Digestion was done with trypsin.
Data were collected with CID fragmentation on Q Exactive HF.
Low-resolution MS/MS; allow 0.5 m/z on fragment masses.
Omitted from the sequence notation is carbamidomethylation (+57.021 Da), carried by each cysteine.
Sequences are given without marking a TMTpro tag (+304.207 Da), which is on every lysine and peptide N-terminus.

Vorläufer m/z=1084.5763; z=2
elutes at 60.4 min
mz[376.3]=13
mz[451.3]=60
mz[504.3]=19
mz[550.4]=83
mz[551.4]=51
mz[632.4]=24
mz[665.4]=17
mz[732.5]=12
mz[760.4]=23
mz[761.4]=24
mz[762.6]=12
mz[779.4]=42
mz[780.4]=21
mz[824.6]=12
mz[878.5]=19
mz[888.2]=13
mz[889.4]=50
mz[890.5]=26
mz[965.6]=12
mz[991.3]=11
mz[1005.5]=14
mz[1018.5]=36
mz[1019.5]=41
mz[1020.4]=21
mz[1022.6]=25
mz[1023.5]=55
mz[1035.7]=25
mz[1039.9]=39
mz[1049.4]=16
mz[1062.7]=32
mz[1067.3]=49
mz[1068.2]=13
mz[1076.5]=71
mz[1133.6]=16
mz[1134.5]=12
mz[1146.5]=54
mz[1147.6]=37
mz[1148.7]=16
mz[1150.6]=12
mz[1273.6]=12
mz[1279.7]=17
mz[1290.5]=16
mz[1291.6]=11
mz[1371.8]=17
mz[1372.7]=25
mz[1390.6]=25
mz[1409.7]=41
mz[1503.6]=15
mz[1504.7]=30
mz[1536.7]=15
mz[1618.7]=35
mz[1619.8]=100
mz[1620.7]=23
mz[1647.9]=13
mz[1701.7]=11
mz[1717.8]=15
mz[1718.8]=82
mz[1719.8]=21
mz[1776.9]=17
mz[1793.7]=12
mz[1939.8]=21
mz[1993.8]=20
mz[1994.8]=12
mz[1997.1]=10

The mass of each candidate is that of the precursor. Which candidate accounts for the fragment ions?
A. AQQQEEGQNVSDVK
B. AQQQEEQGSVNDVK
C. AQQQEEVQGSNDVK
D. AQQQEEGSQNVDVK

Select B (AQQQEEQGSVNDVK). The b and y ions that match come to 16 for A, 21 for B, 16 for C and 17 for D.

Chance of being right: 99%
Peak annotations: 376.3 -> b1, 451.3 -> y1, 504.3 -> b2, 550.4 -> y2, 632.4 -> b3, 665.4 -> y3, 760.4 -> b4, 761.4 -> y4-18, 762.6 -> y4-18+i, 779.4 -> y4, 780.4 -> y4+i, 878.5 -> y5, 889.4 -> b5, 890.5 -> b5+i, 965.6 -> y6, 1005.5 -> y7-17, 1018.5 -> b6, 1022.6 -> y7, 1076.5 -> p-17^2, 1133.6 -> y8-17, 1134.5 -> y8-17+i, 1146.5 -> b7, 1147.6 -> b7+i, 1150.6 -> y8, 1273.6 -> b9-17, 1279.7 -> y9, 1290.5 -> b9, 1291.6 -> b9+i, 1372.7 -> b10-17, 1390.6 -> y10-18, 1503.6 -> b11, 1536.7 -> y11, 1618.7 -> b12, 1717.8 -> b13